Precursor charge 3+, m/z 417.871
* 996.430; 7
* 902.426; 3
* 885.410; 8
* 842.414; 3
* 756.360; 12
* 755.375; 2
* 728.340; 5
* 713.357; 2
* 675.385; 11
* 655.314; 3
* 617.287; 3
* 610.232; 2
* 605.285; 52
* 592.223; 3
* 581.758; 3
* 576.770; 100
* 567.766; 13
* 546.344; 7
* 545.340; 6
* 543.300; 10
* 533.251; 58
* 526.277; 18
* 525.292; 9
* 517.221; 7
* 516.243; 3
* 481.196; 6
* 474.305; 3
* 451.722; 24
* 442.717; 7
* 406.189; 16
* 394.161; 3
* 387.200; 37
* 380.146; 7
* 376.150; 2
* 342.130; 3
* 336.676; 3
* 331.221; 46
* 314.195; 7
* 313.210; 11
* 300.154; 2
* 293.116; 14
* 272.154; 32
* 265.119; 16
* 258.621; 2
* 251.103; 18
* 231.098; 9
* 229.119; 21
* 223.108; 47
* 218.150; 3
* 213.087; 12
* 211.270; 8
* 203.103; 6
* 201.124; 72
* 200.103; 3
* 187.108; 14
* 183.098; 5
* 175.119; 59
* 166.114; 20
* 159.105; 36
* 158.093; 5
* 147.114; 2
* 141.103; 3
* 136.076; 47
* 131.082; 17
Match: VSYETEPDRR
Match confidence: 99%
Alternatives: none
Formula: C52H82N16O20
Monoisotopic mass: 1250.5891 Da
Bond coverage: 8 of 9
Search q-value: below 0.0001
Protein: Cold-shock family protein (BruAb1_1506, Q57C00)
Species: Brucella abortus
Neutral mass: 1250.591 Da
Residues the ladder does not order: P7-D8
Peak annotations: 175.119: y_1 | 331.221: y_2 | 166.114: y_2²⁺ | 543.300: y_4 | 272.154: y_4²⁺ | 336.676: y_5²⁺ | 387.200: y_6²⁺ | 451.722: y_7²⁺ | 533.251: y_8²⁺ | 576.770: y_9²⁺ | 187.108: b_2 | 158.093: y_1-NH3 | 313.210: y_2-H2O | 314.195: y_2-NH3 | 525.292: y_4-H2O | 526.277: y_4-NH3 | 655.314: y_5-NH3 | 755.375: y_6-H2O | 756.360: y_6-NH3 | 885.410: y_7-NH3 | 442.717: y_7-H2O²⁺ | 567.766: y_9-H2O²⁺ | 203.103: int. ET-CO | 213.087: int. PD | 223.108: int. SY-CO | 231.098: int. ET | 251.103: int. SY | 265.119: int. YE-CO | 293.116: int. YE | 342.130: int. EPD | 376.150: int. YET-H2O | 380.146: int. SYE | 394.161: int. YET | 481.196: int. SYET | 136.076: imm Y

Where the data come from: Species of origin: Brucella abortus. Recorded for this sample: strain: 104-M; material: cells. The peptides come from proteins digested with trypsin. The experiment used Q Exactive as its mass spectrometer.